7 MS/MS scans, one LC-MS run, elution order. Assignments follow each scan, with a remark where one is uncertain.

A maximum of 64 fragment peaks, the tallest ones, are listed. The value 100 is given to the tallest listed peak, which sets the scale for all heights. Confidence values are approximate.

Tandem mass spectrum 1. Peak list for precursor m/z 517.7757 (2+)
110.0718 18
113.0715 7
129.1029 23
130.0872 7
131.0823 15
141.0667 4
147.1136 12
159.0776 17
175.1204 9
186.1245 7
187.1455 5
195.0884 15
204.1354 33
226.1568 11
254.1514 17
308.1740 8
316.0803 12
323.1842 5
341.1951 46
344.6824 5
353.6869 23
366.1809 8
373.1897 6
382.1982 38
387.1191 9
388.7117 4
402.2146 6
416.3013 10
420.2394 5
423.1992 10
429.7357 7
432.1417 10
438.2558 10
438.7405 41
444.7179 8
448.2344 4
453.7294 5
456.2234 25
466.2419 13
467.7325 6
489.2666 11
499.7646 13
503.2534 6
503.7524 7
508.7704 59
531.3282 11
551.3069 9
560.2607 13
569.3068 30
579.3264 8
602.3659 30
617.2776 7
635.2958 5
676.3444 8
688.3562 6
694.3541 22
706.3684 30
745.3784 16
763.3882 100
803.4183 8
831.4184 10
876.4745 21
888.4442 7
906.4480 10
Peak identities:
ion	m/z
y1 +K	147.1136
y2 +G	204.1354
y3 +H	341.1951
y4 +D	456.2234
y5 +I	569.3068
y6 +H	706.3684
y6 2+	353.6869
y7 +G	763.3882
y7 2+	382.1982
y8 +I	876.4745
y8 2+	438.7405
y9 2+ +T	489.2666
b2 +GT	159.0776
b5 +IGH	466.2419
b6 +I	579.3264
b7 +D	694.3541
b8 +H	831.4184
b9 +G	888.4442
b9 2+	444.7179
y1-H2O	129.1029
y1-NH3	130.0872
y2-H2O	186.1245
y3-H2O	323.1842
y6-H2O	688.3562
y6-H2O 2+	344.6824
y7-H2O	745.3784
y7-H2O 2+	373.1897
y8-H2O 2+	429.7357
b2-H2O	141.0667
b3-H2O	254.1514
b5-H2O	448.2344
b7-H2O	676.3444
a2	131.0823
a8	803.4183
parent-H2O 2+	508.7704
internal-GH	195.0884
internal-IGH	308.1740
internal-HID	366.1809
internal-GHID	423.1992
H immonium	110.0718
Ranked matches:
1. GTIGHIDHGK: confident, 99%
Bond coverage: 9 of 9; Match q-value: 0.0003

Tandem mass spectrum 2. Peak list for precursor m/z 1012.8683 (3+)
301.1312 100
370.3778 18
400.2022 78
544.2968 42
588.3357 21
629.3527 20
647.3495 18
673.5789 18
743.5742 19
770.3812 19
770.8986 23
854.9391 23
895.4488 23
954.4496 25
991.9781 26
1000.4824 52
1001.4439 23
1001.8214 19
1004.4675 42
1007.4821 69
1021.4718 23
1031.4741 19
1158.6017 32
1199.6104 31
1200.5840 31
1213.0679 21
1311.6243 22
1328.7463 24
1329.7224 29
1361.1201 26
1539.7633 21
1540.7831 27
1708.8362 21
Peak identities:
ion	m/z
y12	1199.6104
y16	1539.7633
y16 2+	770.3812
b6	588.3357
b11 2+	544.2968
b12 +A	1158.6017
b13 2+ +V	629.3527
b14 +A	1328.7463
Ranked matches:
1. KSTVATPPSFAAVAPAPATAPAATSEPQKAEA selected as M+1: tentative, 60%
2. none of these: tentative, 40%

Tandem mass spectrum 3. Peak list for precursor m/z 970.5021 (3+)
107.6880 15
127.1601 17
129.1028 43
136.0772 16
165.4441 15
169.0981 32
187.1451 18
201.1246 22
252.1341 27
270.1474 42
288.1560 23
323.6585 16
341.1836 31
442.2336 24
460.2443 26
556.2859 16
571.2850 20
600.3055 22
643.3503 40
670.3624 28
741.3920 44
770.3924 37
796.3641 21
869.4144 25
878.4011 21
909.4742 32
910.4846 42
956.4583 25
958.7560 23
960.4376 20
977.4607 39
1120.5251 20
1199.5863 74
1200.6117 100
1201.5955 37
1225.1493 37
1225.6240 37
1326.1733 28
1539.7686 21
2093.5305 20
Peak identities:
ion	m/z
y6	643.3503
y12	1199.5863
y12 2+	600.3055
y16	1539.7686
y16 2+	770.3924
b3 +STV	288.1560
b5 +AT	460.2443
b8 +PPS	741.3920
b13	1200.6117
b3-H2O	270.1474
b4-H2O	341.1836
b5-H2O	442.2336
internal-AP	169.0981
internal-TV	201.1246
Ranked matches:
1. STVATPPSFAAVAPAPATAPAATSEPQKAEA selected as M+2: tentative, 60%
2. none of these: tentative, 40%

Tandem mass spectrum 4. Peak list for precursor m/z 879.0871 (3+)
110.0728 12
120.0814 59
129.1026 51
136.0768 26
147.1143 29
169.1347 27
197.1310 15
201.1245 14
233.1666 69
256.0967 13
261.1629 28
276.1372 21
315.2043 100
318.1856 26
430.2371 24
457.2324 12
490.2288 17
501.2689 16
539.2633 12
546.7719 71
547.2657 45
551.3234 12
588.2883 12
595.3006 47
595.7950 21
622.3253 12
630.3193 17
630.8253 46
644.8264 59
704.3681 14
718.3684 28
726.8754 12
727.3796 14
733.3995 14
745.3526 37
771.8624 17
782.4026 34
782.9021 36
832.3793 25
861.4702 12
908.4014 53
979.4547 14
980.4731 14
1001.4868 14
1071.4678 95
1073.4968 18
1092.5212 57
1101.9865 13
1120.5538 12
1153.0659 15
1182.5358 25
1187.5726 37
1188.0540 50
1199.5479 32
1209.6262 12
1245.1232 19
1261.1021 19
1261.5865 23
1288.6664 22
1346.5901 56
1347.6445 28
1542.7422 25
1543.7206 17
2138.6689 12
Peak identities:
ion	m/z
y1 +K	147.1143
y3 +PA	315.2043
y4 +D	430.2371
y5 +A	501.2689
y6 +E	630.3193
y7 +D	745.3526
y8 +Y	908.4014
y9 +Y	1071.4678
y10 +Q	1199.5479
y11 +F	1346.5901
y13 +PV	1542.7422
y13 2+	771.8624
y21 2+	1187.5726
y22 2+ +F	1261.1021
b2 +IF	261.1629
b3 +G	318.1856
b10	1092.5212
b10 2+	546.7719
b11 2+ +P	595.3006
b12 +V	1288.6664
b12 2+	644.8264
b13 2+ +F	718.3684
b14 2+ +Q	782.4026
y1-H2O	129.1026
y2-NH3	201.1245
a2	233.1666
internal-PV-CO	169.1347
internal-PV	197.1310
internal-FQ	276.1372
H immonium	110.0728
F immonium	120.0814
Y immonium	136.0768
b14 2+ 13C	782.9021
Ranked matches:
1. IFGVQSHHADPVFQYYDEADPAK selected as M+1: confident, 99%
Bond coverage: 15 of 22; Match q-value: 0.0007

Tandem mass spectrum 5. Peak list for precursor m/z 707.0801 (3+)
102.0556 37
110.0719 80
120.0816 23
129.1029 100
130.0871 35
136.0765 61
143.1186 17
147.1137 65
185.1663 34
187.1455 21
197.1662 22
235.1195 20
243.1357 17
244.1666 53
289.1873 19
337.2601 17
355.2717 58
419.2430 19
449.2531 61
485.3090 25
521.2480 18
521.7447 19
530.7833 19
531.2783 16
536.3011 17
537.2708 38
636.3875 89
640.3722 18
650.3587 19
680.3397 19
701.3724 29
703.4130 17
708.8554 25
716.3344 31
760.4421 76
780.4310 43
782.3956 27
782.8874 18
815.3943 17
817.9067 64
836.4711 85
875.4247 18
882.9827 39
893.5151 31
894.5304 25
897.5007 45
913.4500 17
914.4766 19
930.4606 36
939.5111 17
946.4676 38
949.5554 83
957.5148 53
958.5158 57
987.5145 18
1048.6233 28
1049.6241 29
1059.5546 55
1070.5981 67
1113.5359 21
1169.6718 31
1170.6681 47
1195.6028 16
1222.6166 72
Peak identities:
ion	m/z
y1 +K	147.1137
y3 +AA	289.1873
y6 +PHI	636.3875
y8 +EA	836.4711
y9 +I	949.5554
y10 +V	1048.6233
b3 +KLI	355.2717
b9	957.5148
b10 +L	1070.5981
b11 +V	1169.6718
y1-H2O	129.1029
y1-NH3	130.0871
b3-H2O	337.2601
b9-H2O	939.5111
internal-APHI	419.2430
E immonium	102.0556
H immonium	110.0719
b9 13C	958.5158
y10 13C	1049.6241
b11 13C	1170.6681
Ranked matches:
1. KLIPGMTSELVIEAPHIAAK selected as M+1: fairly confident, 90%
Bond coverage: 8 of 19; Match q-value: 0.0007

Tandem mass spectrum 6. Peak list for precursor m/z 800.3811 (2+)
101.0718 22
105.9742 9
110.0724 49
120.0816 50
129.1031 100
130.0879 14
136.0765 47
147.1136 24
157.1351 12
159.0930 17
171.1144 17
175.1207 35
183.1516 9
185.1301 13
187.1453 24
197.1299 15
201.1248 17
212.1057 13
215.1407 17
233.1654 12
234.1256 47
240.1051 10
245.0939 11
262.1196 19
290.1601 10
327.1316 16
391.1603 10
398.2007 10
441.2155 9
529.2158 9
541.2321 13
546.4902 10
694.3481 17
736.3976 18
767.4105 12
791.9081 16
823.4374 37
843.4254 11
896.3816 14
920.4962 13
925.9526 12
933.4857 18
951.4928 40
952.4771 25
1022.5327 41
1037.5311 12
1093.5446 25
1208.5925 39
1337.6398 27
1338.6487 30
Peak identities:
ion	m/z
y1 +R	175.1207
y6	736.3976
y7 +S	823.4374
y8 +Q	951.4928
y9 +A	1022.5327
y10 +A	1093.5446
y11 +D	1208.5925
y12 +E	1337.6398
b2 +NF	262.1196
b3 +E	391.1603
y8-H2O	933.4857
b2-NH3	245.0939
a2	234.1256
Q immonium	101.0718
F immonium	120.0816
y12 13C	1338.6487
Ranked matches:
1. NFEDAAQSFTELAR selected as M+1: confident, 99%
Bond coverage: 8 of 13; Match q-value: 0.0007

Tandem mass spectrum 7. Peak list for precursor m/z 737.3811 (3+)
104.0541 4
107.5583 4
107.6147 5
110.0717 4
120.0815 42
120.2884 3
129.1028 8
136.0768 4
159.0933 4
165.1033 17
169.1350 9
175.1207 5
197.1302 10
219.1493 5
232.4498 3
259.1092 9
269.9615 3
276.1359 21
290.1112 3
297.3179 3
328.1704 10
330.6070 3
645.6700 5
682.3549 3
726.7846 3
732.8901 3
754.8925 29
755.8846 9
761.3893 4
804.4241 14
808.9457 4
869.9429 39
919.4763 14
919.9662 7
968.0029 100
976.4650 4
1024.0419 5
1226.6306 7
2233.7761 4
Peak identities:
ion	m/z
y1 +R	175.1207
y13 2+	754.8925
y14 2+ +V	804.4241
y15 2+ +M	869.9429
y16 2+ +V	919.4763
y17 2+ +P	968.0029
y17 3+	645.6700
b2 +FQ	276.1359
b2-NH3	259.1092
internal-PV-CO	169.1350
internal-PV	197.1302
internal-PVM	328.1704
M immonium	104.0541
F immonium	120.0815
Ranked matches:
1. FQPVMVPEPTVAQTMMILR, carrying a sodium ion in place of a proton (+21.982 Da) at an undetermined site: tentative, 40%
2. none of these: tentative, 60%

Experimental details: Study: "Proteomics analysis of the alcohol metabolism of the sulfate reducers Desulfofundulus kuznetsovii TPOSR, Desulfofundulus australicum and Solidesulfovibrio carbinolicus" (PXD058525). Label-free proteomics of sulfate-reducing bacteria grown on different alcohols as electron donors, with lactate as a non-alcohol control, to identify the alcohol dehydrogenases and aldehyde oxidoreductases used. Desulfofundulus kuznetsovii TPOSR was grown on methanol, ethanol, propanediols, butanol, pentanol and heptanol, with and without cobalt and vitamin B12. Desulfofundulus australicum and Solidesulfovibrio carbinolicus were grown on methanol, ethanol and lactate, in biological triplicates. Recorded for this sample: material: cells; genotype: wild type; treatment: electron donor: methanol; dose: 20 mM; medium: sulfate basal medium with cobalt and vitamin B12; time: mid-exponential phase. enzyme=trypsin. Setup: Orbitrap Exploris 480, HCD.